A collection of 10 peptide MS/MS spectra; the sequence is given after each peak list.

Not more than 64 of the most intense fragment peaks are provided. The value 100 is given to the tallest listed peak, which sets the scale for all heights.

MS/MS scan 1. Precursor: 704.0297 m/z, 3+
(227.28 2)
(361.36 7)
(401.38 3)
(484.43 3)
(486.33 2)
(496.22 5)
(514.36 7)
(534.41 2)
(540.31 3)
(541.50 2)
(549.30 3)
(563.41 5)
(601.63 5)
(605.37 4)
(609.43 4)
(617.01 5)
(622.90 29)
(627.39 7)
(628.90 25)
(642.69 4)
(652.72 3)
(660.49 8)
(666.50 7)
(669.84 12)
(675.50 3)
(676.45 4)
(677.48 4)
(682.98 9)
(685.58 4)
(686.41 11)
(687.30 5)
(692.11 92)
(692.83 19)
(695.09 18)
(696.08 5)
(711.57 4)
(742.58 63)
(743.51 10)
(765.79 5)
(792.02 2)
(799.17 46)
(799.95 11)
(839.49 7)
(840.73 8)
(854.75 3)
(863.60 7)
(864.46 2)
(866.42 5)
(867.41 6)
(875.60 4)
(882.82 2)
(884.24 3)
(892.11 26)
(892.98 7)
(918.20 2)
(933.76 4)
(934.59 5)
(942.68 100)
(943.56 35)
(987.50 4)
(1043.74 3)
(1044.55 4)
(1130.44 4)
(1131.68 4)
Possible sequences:
  ILTGELTPTQGTVHVSDGER [highly likely, 90%]
Share of listed intensity explained: 62%
Backbone bonds with an ion: 8 of 19
Stretches of unproven order: P8-V15, S16-D17, G18-R20
Peak labels: 361.36 y3 +GER, 563.41 y5 +SD, 692.11 y13++, 742.58 y14++ +T, 863.60 y16++ +EL, 892.11 y17++ +G, 942.68 y18++ +T, 628.90 y18+++, 227.28 b2 +IL, 514.36 b5 +TGE, 627.39 b6 +L, 875.60 b17++, 682.98 y13-H2O++, 622.90 y18-H2O+++, 660.49 y19-H2O+++, 609.43 b6-H2O, 799.17 y15++ or y7

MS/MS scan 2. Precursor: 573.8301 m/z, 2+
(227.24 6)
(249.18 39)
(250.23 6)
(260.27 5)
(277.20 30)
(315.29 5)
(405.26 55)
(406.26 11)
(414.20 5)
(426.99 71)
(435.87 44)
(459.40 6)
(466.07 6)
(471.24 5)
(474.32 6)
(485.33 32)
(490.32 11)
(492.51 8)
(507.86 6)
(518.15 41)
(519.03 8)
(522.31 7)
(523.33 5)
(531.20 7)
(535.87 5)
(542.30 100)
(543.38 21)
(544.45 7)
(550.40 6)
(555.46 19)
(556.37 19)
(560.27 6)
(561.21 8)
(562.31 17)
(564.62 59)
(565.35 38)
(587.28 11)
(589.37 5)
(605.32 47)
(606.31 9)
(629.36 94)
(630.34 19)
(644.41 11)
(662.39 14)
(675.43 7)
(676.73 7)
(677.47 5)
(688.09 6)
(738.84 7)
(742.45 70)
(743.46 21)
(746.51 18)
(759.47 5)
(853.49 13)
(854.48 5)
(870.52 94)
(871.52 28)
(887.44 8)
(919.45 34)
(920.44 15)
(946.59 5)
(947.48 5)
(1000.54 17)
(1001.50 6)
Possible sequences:
  YIQLSGPQLK [almost certain, 99%]
Share of listed intensity explained: 68%
Backbone bonds with an ion: 9 of 9
Stretches of unproven order: none
Peak labels: 260.27 y2 +LK, 485.33 y4 +PQ, 542.30 y5 +G, 629.36 y6 +S, 315.29 y6++, 742.45 y7 +L, 870.52 y8 +Q, 435.87 y8++, 492.51 y9++ +I, 277.20 b2 +YI, 405.26 b3 +Q, 605.32 b5 +LS, 662.39 b6 +G, 759.47 b7 +P, 887.44 b8 +Q, 1000.54 b9 +L, 853.49 y8-NH3, 587.28 b5-H2O, 644.41 b6-H2O, 249.18 a2, 490.32 a4, 564.62 p-H2O++, 406.26 b3 iso1, 543.38 y5 iso1, 606.31 b5 iso1, 630.34 y6 iso1, 743.46 y7 iso1, 854.48 y8-NH3 iso1, 871.52 y8 iso1, 1001.50 b9 iso1

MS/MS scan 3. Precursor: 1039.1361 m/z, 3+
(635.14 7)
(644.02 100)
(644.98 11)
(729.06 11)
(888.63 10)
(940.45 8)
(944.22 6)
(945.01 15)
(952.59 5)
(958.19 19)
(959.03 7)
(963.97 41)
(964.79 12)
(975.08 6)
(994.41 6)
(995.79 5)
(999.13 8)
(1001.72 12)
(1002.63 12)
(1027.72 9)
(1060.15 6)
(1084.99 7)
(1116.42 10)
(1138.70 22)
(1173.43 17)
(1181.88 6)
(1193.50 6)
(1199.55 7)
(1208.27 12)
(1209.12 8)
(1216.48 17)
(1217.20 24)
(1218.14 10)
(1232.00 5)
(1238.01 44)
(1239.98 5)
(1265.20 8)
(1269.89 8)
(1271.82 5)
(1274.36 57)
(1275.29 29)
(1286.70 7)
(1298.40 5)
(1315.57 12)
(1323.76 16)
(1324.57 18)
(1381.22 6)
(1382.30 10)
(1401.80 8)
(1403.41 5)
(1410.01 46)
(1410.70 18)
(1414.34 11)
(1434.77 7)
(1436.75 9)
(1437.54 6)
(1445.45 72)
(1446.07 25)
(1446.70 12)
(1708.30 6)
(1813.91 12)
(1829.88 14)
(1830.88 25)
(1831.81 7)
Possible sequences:
  LIAGDVDSNNNDSDNDGIPNNKDNNTAGNK [almost certain, 99%]
Share of listed intensity explained: 47%
Backbone bonds with an ion: 12 of 29
Stretches of unproven order: N10-S13, D14-D16, G17-I18, P19-D23, N24-K30
Peak labels: 1286.70 y12, 644.02 y12++, 729.06 y14++ +GI, 1116.42 y21++, 1173.43 y22++ +N, 1216.48 y23++ +S, 1274.36 y24++ +D, 1323.76 y25++ +V, 1381.22 y26++ +D, 1410.01 y27++ +G, 940.45 y27+++, 1445.45 y28++ +A, 1315.57 b13, 1829.88 b18, 1199.55 b23++, 1265.20 y24-H2O++, 963.97 b19++ or y28+++, 1001.72 y29+++ or y19++

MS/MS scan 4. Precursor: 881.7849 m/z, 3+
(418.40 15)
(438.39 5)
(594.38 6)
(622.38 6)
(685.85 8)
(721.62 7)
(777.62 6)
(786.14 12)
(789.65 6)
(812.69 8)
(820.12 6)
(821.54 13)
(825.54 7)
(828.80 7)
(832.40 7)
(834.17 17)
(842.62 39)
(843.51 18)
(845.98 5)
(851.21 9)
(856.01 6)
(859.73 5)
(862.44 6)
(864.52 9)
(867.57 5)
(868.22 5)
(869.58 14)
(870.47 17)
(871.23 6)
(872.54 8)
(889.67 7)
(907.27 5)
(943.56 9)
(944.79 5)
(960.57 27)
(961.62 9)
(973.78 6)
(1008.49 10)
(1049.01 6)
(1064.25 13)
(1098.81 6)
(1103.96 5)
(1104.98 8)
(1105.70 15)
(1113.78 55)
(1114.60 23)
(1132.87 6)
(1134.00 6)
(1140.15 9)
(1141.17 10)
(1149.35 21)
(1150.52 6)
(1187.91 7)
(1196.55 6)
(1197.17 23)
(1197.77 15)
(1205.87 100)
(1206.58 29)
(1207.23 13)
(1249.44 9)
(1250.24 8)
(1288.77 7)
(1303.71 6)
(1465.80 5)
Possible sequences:
  HSNVAITVAADTFENIAGNSNVAISK [highly likely, 90%]
Share of listed intensity explained: 44%
Backbone bonds with an ion: 10 of 25
Stretches of unproven order: H1-I6, T7-N15, N19-N21
Peak labels: 418.40 y4, 832.40 y8, 889.67 y9 +G, 960.57 y10 +A, 622.38 b6, 786.14 b15++, 842.62 b16++ +I, 1064.25 b21++, 1113.78 b22++ +V, 1149.35 b23++ +A, 1205.87 b24++ +I, 1249.44 b25++ +S, 872.54 y9-NH3, 943.56 y10-NH3, 1140.15 b23-H2O++, 961.62 y10 iso1

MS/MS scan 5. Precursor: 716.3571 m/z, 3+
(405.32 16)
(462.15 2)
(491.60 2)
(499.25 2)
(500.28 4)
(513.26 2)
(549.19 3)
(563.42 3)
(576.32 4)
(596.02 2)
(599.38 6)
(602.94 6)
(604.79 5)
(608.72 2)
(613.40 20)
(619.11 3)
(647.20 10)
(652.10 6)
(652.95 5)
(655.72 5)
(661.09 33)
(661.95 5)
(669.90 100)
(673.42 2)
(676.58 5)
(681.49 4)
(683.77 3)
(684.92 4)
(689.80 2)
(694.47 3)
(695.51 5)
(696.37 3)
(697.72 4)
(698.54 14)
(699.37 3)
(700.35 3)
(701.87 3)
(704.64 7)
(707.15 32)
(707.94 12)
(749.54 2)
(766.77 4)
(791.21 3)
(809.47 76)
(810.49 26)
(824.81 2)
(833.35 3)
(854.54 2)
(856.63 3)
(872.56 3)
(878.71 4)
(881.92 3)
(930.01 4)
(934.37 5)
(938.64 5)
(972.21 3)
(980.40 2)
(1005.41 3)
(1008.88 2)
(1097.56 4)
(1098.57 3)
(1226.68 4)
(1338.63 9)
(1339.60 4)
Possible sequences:
  NHINTDSNTNNIPIVNNPR [almost certain, 99%]
Share of listed intensity explained: 57%
Backbone bonds with an ion: 6 of 18
Stretches of unproven order: N1-T9, P13-I14, P18-R19
Peak labels: 500.28 y4, 599.38 y5 +V, 809.47 y7 +PI, 405.32 y7++, 499.25 b9++, 613.40 b11++ +NN, 1338.63 b12 +I, 669.90 b12++, 938.64 b17++, 694.47 y6-H2O, 661.09 b12-H2O++, 810.49 y7 iso1, 1339.60 b12 iso1

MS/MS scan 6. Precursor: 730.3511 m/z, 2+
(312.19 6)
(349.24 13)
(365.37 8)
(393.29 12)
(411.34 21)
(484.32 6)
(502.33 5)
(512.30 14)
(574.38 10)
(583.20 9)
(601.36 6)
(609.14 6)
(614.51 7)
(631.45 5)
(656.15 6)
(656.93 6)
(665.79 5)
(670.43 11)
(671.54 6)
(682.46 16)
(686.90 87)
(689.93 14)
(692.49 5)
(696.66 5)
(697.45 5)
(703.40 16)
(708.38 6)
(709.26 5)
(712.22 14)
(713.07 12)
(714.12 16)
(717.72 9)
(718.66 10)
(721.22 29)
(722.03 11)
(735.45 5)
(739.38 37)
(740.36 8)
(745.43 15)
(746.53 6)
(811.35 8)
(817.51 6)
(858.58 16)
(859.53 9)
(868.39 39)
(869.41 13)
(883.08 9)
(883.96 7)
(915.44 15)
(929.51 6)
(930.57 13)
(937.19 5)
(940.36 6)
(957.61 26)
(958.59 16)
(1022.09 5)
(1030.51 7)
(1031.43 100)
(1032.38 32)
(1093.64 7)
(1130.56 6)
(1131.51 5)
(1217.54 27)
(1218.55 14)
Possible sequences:
  EISVYEGGLYSDK [almost certain, 99%]
Share of listed intensity explained: 46%
Backbone bonds with an ion: 9 of 12
Stretches of unproven order: G8-L9, S11-K13
Peak labels: 349.24 y3 +SDK, 512.30 y4 +Y, 682.46 y6 +GL, 739.38 y7 +G, 868.39 y8 +E, 1031.43 y9 +Y, 1130.56 y10 +V, 1217.54 y11 +S, 665.79 y12++ +I, 312.19 b3-H2O, 411.34 b4-H2O, 574.38 b5-H2O, 703.40 b6-H2O, 817.51 b8-H2O, 930.57 b9-H2O, 1093.64 b10-H2O, 740.36 y7 iso1, 869.41 y8 iso1, 1032.38 y9 iso1, 1131.51 y10 iso1, 1218.55 y11 iso1

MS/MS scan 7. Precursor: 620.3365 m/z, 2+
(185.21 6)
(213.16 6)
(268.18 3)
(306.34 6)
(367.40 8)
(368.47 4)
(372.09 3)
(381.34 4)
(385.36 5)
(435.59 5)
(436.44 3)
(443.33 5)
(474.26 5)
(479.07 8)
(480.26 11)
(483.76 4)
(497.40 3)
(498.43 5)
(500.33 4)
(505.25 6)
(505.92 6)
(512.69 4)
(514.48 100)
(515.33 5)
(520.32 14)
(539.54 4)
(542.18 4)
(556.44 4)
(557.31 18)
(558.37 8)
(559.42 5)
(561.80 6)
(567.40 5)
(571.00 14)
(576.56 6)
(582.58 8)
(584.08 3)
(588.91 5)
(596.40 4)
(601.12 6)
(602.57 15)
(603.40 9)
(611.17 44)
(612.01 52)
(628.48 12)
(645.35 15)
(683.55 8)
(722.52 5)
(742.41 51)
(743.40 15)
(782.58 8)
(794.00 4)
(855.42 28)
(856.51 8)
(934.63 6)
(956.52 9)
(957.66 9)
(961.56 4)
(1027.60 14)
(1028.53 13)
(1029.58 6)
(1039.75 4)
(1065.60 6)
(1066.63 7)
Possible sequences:
  VIATINAGGHMR [almost certain, 99%]
Share of listed intensity explained: 59%
Backbone bonds with an ion: 11 of 11
Stretches of unproven order: none
Peak labels: 306.34 y2 +MR, 443.33 y3 +H, 500.33 y4 +G, 557.31 y5 +G, 628.48 y6 +A, 742.41 y7 +N, 855.42 y8 +I, 956.52 y9 +T, 1027.60 y10 +A, 514.48 y10++, 571.00 y11++ +I, 213.16 b2 +VI, 385.36 b4 +AT, 498.43 b5 +I, 683.55 b7 +NA, 934.63 b10 +GGH, 1065.60 b11 +M, 367.40 b4-H2O, 480.26 b5-H2O, 722.52 b8-H2O, 185.21 a2, 611.17 p-H2O++, 558.37 y5 iso1, 743.40 y7 iso1, 856.51 y8 iso1

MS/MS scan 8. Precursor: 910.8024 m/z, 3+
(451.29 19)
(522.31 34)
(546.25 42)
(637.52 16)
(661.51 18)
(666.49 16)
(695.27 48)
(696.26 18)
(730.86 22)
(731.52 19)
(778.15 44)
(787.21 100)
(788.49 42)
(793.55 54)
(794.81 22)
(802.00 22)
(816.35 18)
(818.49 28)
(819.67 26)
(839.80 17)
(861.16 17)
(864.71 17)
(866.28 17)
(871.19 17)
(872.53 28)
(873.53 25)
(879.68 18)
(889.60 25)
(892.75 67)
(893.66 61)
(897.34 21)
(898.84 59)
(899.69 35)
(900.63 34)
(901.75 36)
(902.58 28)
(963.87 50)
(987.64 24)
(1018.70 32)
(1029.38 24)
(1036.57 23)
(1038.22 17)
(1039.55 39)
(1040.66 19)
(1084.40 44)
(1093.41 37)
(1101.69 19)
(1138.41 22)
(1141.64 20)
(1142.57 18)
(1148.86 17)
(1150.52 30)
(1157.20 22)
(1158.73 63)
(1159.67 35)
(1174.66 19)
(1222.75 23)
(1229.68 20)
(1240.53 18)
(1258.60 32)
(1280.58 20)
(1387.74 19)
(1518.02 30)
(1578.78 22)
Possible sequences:
  FYQQQIQSHLDALGNSIQLEELR [highly likely, 90%]
Share of listed intensity explained: 28%
Backbone bonds with an ion: 7 of 22
Stretches of unproven order: F1-Q5, I6-L10, D11-L13, S16-Q18, E20-R23
Peak labels: 546.25 y4, 987.64 y8, 1101.69 y9 +N, 1158.73 y10 +G, 1018.70 y18++, 695.27 b5, 637.52 b10++, 872.53 b15++, 1036.57 b18++ +SIQ, 1093.41 b19++ +L, 1141.64 y10-NH3, 787.21 y6 or b13++, 696.26 b5 iso1, 1142.57 y10-NH3 iso1, 1159.67 y10 iso1

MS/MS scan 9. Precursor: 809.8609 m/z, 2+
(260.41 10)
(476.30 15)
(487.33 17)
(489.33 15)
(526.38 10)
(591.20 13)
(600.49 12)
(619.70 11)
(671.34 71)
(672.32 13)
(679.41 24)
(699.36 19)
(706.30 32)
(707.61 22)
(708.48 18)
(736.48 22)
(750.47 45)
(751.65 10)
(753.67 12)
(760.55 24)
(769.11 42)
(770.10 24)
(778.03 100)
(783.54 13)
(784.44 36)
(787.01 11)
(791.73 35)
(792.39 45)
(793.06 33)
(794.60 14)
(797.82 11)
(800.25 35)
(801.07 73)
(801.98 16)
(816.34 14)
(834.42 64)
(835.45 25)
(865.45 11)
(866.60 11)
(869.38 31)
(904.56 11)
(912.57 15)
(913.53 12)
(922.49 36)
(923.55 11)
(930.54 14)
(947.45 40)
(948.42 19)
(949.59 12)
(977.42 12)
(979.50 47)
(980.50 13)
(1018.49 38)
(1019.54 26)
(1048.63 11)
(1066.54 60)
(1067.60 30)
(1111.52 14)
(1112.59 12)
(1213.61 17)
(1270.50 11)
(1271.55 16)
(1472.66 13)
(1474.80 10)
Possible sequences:
  FGGSGM[Oxidation]SGGDGNFTAIK [almost certain, 99%]
Share of listed intensity explained: 30%
Backbone bonds with an ion: 8 of 16
Stretches of unproven order: G2-G5, G11-I16
Peak labels: 750.47 y7, 865.45 y8 +D, 922.49 y9 +G, 979.50 y10 +G, 1066.54 y11 +S, 1213.61 y12 +M[Oxidation], 736.48 y16++, 869.38 b10, 1472.66 b16, 1271.55 b14-NH3, 679.41 y14++ or b8-H2O, 1270.50 y13 or b14-H2O, 801.07 p-H2O++, 751.65 y7 iso1, 923.55 y9 iso1, 980.50 y10 iso1, 1067.60 y11 iso1

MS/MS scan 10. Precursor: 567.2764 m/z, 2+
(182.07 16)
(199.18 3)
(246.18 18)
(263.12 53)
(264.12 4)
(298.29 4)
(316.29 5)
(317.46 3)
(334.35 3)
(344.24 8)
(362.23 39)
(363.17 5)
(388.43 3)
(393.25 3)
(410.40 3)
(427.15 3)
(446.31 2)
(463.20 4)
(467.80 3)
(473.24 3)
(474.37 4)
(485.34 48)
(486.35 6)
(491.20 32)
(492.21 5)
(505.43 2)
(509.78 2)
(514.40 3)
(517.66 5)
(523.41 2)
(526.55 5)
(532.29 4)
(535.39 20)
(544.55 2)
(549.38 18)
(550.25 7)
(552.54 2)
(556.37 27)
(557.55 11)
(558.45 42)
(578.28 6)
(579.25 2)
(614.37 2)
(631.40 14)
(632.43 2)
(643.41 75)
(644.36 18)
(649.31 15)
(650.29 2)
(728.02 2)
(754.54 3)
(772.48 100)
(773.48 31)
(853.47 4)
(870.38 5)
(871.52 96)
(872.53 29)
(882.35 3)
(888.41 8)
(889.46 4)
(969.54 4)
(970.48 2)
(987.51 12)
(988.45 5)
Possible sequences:
  DM[Oxidation]VESAPAAVK [almost certain, 99%]
Share of listed intensity explained: 85%
Backbone bonds with an ion: 9 of 10
Stretches of unproven order: none
Peak labels: 246.18 y2 +VK, 388.43 y4 +AA, 485.34 y5 +P, 556.37 y6 +A, 643.41 y7 +S, 772.48 y8 +E, 871.52 y9 +V, 509.78 y10++ +M[Oxidation], 263.12 b2 +DM[Oxidation], 362.23 b3 +V, 491.20 b4 +E, 578.28 b5 +S, 649.31 b6 +A, 888.41 b9 +PAA, 987.51 b10 +V, 754.54 y8-H2O, 853.47 y9-H2O, 344.24 b3-H2O, 473.24 b4-H2O, 631.40 b6-H2O, 870.38 b9-H2O, 969.54 b10-H2O, 463.20 a4, 558.45 p-H2O++, 363.17 b3 iso1, 486.35 y5 iso1, 492.21 b4 iso1, 557.55 y6 iso1, 579.25 b5 iso1, 632.43 b6-H2O iso1, 644.36 y7 iso1, 650.29 b6 iso1, 773.48 y8 iso1, 872.53 y9 iso1, 889.46 b9 iso1, 988.45 b10 iso1

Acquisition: The study covers Bathymodiolus thermophilus and Bathymodiolus azoricus. Sample conditions: material: gill tissue. Digest: trypsin. Fragment m/z values are accurate only to about 0.5.